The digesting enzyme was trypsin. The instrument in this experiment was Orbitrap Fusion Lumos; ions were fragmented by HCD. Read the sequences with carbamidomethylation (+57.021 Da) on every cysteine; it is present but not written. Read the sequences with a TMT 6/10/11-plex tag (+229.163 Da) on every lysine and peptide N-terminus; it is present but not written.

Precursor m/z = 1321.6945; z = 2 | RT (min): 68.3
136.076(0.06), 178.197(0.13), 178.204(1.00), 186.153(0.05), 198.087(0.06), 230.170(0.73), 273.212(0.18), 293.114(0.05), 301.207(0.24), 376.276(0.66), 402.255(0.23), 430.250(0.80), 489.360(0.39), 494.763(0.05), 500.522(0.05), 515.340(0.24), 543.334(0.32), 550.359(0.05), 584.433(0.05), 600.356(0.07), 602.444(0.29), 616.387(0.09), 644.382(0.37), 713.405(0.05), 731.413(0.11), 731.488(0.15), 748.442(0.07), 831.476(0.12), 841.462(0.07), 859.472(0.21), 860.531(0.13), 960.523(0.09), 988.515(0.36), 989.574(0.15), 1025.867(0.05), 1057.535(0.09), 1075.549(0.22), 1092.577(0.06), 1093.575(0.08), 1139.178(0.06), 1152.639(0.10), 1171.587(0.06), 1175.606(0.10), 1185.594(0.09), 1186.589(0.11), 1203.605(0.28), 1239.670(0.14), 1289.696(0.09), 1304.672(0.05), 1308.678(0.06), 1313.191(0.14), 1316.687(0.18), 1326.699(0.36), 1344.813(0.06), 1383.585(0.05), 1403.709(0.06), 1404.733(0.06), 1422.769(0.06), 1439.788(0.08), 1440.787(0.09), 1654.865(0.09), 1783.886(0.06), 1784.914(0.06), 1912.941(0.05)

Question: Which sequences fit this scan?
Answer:
  AEITSQESQISSYEEELLK	confident

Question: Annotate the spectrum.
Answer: {"136.076": "imm(Y)", "230.170": "whole tag", "273.212": "a1+", "293.114": "int YE", "301.207": "b1+", "376.276": "y1+", "402.255": "a2+", "430.250": "b2+", "489.360": "y2+", "515.340": "a3+", "543.334": "b3+", "584.433": "y3-H2O+", "602.444": "y3+", "616.387": "a4+", "644.382": "b4+", "713.405": "b5-H2O+", "731.413": "b5+", "731.488": "y4+", "831.476": "a6+", "841.462": "b6-H2O+", "859.472": "b6+", "860.531": "y5+", "960.523": "a7+", "988.515": "b7+", "989.574": "y6+", "1057.535": "b8-H2O+", "1075.549": "b8+", "1152.639": "y7+", "1171.587": "y18++", "1175.606": "a9+", "1185.594": "b9-H2O+", "1186.589": "b9-NH3+", "1203.605": "b9+", "1239.670": "y8+", "1308.678": "y9-H2O+", "1313.191": "p-NH3++", "1316.687": "b10+", "1326.699": "y9+", "1422.769": "y10-NH3+", "1439.788": "y10+", "1440.787": "y10+ M+1", "1654.865": "y12+"}

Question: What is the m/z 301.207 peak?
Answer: What appears at m/z 301.207 is b1+, namely the first residue (A), charge 1+.

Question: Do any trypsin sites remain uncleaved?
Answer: No, none.